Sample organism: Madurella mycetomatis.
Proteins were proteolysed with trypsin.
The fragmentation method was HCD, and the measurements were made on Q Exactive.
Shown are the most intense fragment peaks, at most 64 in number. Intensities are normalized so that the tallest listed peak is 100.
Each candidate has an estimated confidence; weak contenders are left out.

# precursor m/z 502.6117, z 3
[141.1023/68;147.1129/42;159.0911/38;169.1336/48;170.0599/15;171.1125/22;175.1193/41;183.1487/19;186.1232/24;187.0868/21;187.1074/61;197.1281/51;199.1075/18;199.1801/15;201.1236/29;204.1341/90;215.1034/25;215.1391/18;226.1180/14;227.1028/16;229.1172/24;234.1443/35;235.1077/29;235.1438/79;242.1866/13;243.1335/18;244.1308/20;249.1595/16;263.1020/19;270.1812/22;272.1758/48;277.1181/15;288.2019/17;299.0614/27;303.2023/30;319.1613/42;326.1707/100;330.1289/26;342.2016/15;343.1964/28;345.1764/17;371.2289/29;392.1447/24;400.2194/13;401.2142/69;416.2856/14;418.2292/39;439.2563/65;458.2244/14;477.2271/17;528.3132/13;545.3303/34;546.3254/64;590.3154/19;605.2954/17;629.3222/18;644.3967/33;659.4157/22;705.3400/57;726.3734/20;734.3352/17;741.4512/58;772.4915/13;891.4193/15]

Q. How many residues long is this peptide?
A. Length: 13 residues.

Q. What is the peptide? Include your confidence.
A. KDVDFELIKVDGK [confident]

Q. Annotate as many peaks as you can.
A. y1 = 147.1129, y2 = 204.1341, y3 = 319.1613, y4 = 418.2292, y5 = 546.3254, y7 = 772.4915, b2 = 244.1308, b3 = 343.1964, b4 = 458.2244, b5 = 605.2954, b6 = 734.3352, y2-H2O = 186.1232, y2-NH3 = 187.1074, y4-H2O = 400.2194, y5-H2O = 528.3132, b2-H2O = 226.1180, b2-NH3 = 227.1028, b3-NH3 = 326.1707, int DVD = 330.1289, int DFE = 392.1447